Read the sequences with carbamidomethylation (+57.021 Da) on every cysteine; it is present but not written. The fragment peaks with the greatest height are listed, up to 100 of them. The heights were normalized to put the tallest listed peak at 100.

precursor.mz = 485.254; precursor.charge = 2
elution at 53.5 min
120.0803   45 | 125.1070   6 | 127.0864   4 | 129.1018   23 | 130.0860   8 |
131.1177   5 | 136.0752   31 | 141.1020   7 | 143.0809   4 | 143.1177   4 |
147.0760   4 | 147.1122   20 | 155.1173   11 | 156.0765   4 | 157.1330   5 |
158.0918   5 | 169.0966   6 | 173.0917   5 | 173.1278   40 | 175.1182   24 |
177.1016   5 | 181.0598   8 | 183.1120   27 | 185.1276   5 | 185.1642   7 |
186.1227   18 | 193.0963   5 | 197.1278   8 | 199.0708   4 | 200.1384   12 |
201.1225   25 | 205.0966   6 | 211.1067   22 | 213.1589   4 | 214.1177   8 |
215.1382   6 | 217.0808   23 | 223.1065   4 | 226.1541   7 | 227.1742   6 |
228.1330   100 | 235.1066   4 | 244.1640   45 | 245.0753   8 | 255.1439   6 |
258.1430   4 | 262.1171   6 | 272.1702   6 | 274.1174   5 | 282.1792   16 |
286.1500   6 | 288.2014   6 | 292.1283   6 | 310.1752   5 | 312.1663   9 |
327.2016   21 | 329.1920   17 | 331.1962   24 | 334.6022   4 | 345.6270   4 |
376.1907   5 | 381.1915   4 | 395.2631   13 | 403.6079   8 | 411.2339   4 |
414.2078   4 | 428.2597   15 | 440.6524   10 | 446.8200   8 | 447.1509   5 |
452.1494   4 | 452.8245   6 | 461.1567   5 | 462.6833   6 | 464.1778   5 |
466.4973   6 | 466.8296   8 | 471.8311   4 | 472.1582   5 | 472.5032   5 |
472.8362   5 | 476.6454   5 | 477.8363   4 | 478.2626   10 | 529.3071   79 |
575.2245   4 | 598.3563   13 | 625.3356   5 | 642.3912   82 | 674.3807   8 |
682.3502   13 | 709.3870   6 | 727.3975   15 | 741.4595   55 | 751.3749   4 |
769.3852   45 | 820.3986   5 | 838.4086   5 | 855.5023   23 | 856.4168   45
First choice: LSSGFFSPK
Conf.: 50%
Next best: ISSGFFSPK (confidence 50%)
Leucine and isoleucine cannot be told apart here.
Peak assignments, assuming the first:
m/z 120.08: imm. F
m/z 244.16: y2
m/z 769.39: y7
m/z 856.42: y8
m/z 173.13: a2
m/z 183.11: b2-H2O
m/z 201.12: b2
m/z 331.20: y3
m/z 129.10: y1-H2O
m/z 147.11: y1
m/z 682.35: y6
m/z 478.26: y4
m/z 130.09: y1-NH3
m/z 226.15: y2-H2O
m/z 292.13: internal SGF
m/z 376.19: y7-H2O^2
m/z 274.12: internal SGF-H2O
m/z 838.41: y8-H2O
m/z 625.34: y5
m/z 751.37: y7-H2O

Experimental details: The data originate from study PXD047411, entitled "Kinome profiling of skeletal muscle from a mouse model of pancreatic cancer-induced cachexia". The sample material stems from Mus musculus. Conditions of this sample: strain: C57BL/6J; material: quadriceps muscle; extract: multiplexed kinase inhibitor bead enrichment. For digestion, trypsin was used. Fragment spectra were generated by HCD and measured on Q Exactive HF.